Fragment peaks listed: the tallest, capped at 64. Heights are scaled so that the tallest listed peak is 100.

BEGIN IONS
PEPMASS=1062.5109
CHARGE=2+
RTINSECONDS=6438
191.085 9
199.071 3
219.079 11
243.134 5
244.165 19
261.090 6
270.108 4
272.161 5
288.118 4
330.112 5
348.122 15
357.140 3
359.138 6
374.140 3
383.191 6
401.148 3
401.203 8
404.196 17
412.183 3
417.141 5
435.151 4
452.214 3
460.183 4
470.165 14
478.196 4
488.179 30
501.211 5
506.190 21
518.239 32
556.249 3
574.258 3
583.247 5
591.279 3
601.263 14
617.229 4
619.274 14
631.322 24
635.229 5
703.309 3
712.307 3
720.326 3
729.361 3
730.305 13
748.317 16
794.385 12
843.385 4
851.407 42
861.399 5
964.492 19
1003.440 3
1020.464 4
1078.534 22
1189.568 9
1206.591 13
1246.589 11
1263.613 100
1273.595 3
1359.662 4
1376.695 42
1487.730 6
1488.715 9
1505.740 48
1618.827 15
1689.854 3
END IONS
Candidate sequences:
  SMESAIEIGQNLGYINC(+57.02)PK (0.99)
Formula: C90H146N24O31S2
Monoisotopic mass: 2123.0027 Da
Precursor error: +2.1 ppm
Cleavages seen: 16 of 18
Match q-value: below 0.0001
Taxon: Bacillus atrophaeus
Order not shown by the fragments: S1-M2, P18-K19
Peak labels: 1263.613 is y(11), 1505.740 is y(13), 1376.695 is y(12), 851.407 is y(7), 518.239 is y(4), 488.179 is b(5)-H2O, 631.322 is y(5), 1078.534 is y(9), 506.190 is b(5), 244.165 is y(2), 964.492 is y(8), 404.196 is y(3), 748.317 is b(7), 1618.827 is y(14), 348.122 is b(3), 619.274 is b(6), 601.263 is b(6)-H2O, 1206.591 is y(10), 730.305 is b(7)-H2O, 794.385 is y(6), 219.079 is b(2), 1246.589 is y(11)-NH3, 1488.715 is y(13)-NH3, 1189.568 is y(10)-NH3, 191.085 is a(2), 401.203 is internal-ESAI, 261.090 is internal-ME, 1487.730 is y(13)-H2O, 243.134 is internal-IE, 861.399 is b(8), 501.211 is y(4)-NH3, 417.141 is b(4)-H2O, 272.161 is internal-SAI, 330.112 is b(3)-H2O, 288.118 is internal-ESA, 1359.662 is y(12)-NH3, 843.385 is b(8)-H2O, 435.151 is b(4), 270.108 is internal-ESA-H2O, 478.196 is a(5), 591.279 is a(6), 1689.854 is y(15), 720.326 is a(7)

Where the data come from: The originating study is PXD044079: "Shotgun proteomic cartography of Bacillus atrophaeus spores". Biological source: Bacillus atrophaeus ATCC 9372. Sample conditions: strain: ATCC 9372; material: spores; extract: SDS-PAGE single band, trypsin digest. The digestion used trypsin. Acquired on Q Exactive HF.